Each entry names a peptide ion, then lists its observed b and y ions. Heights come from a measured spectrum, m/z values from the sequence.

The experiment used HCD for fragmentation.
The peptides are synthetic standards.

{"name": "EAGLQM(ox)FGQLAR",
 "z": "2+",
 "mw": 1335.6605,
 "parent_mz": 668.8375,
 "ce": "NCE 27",
 "ms2": [[544.320, 100, "y5+"], [691.389, 93, "y6+"], [838.424, 89, "y7+"], [966.483, 67, "y8+"], [246.156, 49, "y2+"], [483.745, 47, "y8++"], [258.108, 45, "b3+"], [359.240, 42, "y3+"], [175.119, 34, "y1+"], [568.798, 24, "y10++"], [487.299, 18, "y4+"], [540.287, 16, "y9++"], [371.193, 15, "b4+"], [1136.588, 12, "y10+"], [201.087, 11, "b2+"], [604.316, 11, "y11++"], [499.251, 9, "b5+"], [646.286, 6, "b6+"], [419.716, 3, "y7++"], [793.355, 3, "b7+"], [1079.567, 3, "y9+"], [346.198, 2, "y6++"], [978.435, 2, "b9+"], [850.376, 1, "b8+"], [1091.519, 1, "b10+"], [1162.556, 1, "b11+"]]}

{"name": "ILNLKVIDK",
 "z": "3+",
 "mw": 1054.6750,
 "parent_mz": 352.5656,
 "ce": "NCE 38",
 "ms2": [[262.140, 100, "y2+"], [147.113, 56, "y1+"], [375.224, 48, "y3+"], [474.292, 42, "y4+"], [455.292, 34, "b8++"], [602.387, 31, "y5+"], [715.471, 15, "y6+"], [227.175, 9, "b2+"], [341.218, 8, "b3+"], [829.514, 5, "y7+"]]}

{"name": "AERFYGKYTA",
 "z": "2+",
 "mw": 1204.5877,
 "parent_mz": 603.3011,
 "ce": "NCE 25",
 "ms2": [[558.777, 100, "b9++"], [508.253, 88, "b8++"], [852.436, 68, "b7+"], [191.103, 33, "y2+"], [1015.500, 33, "b8+"], [567.783, 24, "y9++"], [354.166, 22, "y3+"], [667.320, 17, "b5+"], [426.722, 15, "b7++"], [724.341, 13, "b6+"], [503.261, 11, "y8++"], [357.188, 6, "b3+"], [504.257, 5, "b4+"], [539.282, 5, "y5+"], [201.087, 3, "b2+"], [482.261, 2, "y4+"], [702.346, 2, "y6+"], [849.414, 2, "y7+"]]}

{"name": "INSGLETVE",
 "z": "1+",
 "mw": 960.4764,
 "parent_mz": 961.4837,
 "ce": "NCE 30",
 "ms2": [[372.188, 100, "b4+"], [228.134, 32, "b2+"], [485.272, 25, "b5+"], [247.129, 20, "y2+"], [614.314, 19, "b6+"], [315.166, 17, "b3+"], [477.219, 13, "y4+"], [715.362, 13, "b7+"], [148.060, 11, "y1+"], [348.177, 8, "y3+"], [814.430, 8, "b8+"], [734.357, 5, "y7+"]]}

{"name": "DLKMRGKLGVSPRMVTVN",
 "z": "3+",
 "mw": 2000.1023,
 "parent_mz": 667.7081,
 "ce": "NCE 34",
 "ms2": [[133.061, 100, "y1+"], [885.497, 31, "b16++"], [935.032, 19, "b17++"], [903.472, 12, "y8+"], [229.118, 11, "b2+"], [471.781, 11, "b8++"], [232.129, 10, "y2+"], [549.826, 10, "b10++"], [816.440, 10, "y7+"], [834.974, 10, "b15++"], [829.471, 9, "b7+"], [887.003, 9, "y16++"], [500.292, 7, "b9++"], [822.955, 7, "y15++"], [415.239, 6, "b7++"], [785.439, 6, "b14++"], [1059.562, 6, "y10+"], [593.342, 5, "b11++"], [719.919, 5, "b13++"], [644.355, 4, "b5+"], [757.435, 4, "y14++"], [357.213, 3, "b3+"], [1002.540, 3, "y9+"], [719.387, 2, "y6+"]]}

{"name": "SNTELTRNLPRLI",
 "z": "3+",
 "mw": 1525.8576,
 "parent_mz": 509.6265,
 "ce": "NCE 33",
 "ms2": [[663.399, 100, "y11++"], [548.353, 54, "y9++"], [612.875, 43, "y10++"], [498.340, 29, "y4+"], [491.811, 22, "y8++"], [202.082, 20, "b2+"], [720.420, 11, "y12++"], [441.288, 4, "y7++"], [725.467, 4, "y6+"], [132.102, 3, "y1+"], [249.674, 2, "y4++"], [303.130, 2, "b3+"], [611.424, 2, "y5+"]]}

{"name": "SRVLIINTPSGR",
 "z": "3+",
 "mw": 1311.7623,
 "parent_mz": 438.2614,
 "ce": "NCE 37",
 "ms2": [[416.225, 100, "y4+"], [569.377, 96, "b5+"], [456.293, 76, "b4+"], [631.316, 28, "y6+"], [319.172, 27, "y3+"], [796.504, 22, "b7+"], [175.119, 21, "y1+"], [232.140, 20, "y2+"], [682.461, 19, "b6+"], [208.616, 17, "y4++"], [517.273, 16, "y5+"], [343.209, 14, "b3+"], [244.140, 11, "b2+"], [259.140, 6, "y5++"], [744.400, 6, "y7+"], [172.108, 2, "b3++"]]}

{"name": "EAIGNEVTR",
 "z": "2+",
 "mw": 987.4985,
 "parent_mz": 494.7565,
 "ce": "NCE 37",
 "ms2": [[675.342, 100, "y6+"], [201.087, 27, "b2+"], [375.235, 22, "y3+"], [175.119, 20, "y1+"], [788.426, 20, "y7+"], [618.321, 19, "y5+"], [276.167, 18, "y2+"], [504.278, 17, "y4+"], [859.463, 3, "y8+"]]}

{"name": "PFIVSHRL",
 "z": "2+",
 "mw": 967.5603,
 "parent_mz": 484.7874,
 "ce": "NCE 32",
 "ms2": [[724.446, 100, "y6+"], [611.362, 94, "y5+"], [245.128, 69, "b2+"], [871.515, 52, "y7+"], [512.294, 44, "y4+"], [358.213, 21, "b3+"], [132.102, 16, "y1+"], [425.262, 10, "y3+"], [436.261, 6, "y7++"]]}

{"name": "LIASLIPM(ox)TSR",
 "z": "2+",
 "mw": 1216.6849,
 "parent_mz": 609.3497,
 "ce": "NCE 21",
 "ms2": [[607.287, 100, "y5+"], [991.524, 55, "y9+"], [227.175, 37, "b2+"], [720.371, 37, "y6+"], [611.413, 31, "b6+"], [498.329, 28, "b5+"], [920.487, 20, "y8+"], [385.245, 17, "b4+"], [298.213, 12, "b3+"], [833.455, 12, "y7+"], [496.266, 9, "y9++"], [552.808, 3, "y10++"], [460.747, 1, "y8++"]]}

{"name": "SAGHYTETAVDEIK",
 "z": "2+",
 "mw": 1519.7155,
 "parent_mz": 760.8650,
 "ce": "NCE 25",
 "ms2": [[1168.573, 100, "y10+"], [681.830, 95, "y12++"], [1005.510, 95, "y9+"], [353.157, 89, "b4+"], [653.320, 75, "y11++"], [516.220, 65, "b5+"], [1261.533, 46, "b12+"], [260.197, 39, "y2+"], [147.113, 28, "y1+"], [775.420, 26, "y7+"], [904.462, 25, "y8+"], [1132.491, 23, "b11+"], [504.266, 21, "y4+"], [617.268, 21, "b6+"], [1374.617, 21, "b13+"], [389.239, 20, "y3+"], [1017.464, 20, "b10+"], [746.310, 18, "b7+"], [631.270, 17, "b12++"], [717.349, 17, "y13++"], [918.395, 16, "b9+"], [566.749, 13, "b11++"], [674.372, 10, "y6+"], [847.358, 10, "b8+"], [603.335, 9, "y5+"], [509.235, 6, "b10++"], [459.701, 5, "b9++"], [1362.654, 4, "y12+"], [159.076, 3, "b2+"], [687.812, 3, "b13++"], [1305.632, 2, "y11+"], [216.098, 1, "b3+"]]}

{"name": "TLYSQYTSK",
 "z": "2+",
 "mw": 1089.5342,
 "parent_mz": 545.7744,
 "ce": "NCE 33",
 "ms2": [[876.410, 100, "y7+"], [713.346, 45, "y6+"], [215.139, 34, "b2+"], [335.193, 18, "y3+"], [498.256, 18, "y4+"], [234.145, 9, "y2+"], [626.314, 9, "y5+"], [147.113, 4, "y1+"], [989.494, 4, "y8+"], [438.709, 2, "y7++"], [378.202, 1, "b3+"]]}

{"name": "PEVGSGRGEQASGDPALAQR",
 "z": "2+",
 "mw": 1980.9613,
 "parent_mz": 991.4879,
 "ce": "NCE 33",
 "ms2": [[655.389, 100, "y6+"], [1327.587, 53, "b14+"], [878.440, 12, "y18++"], [175.119, 4, "y1+"], [869.411, 3, "b9+"], [227.103, 2, "b2+"], [664.297, 2, "b14++"], [683.347, 2, "b7+"], [748.342, 2, "b16++"], [1113.565, 2, "y11+"], [1299.629, 2, "y13+"], [374.215, 1, "y3+"], [985.506, 1, "y10+"]]}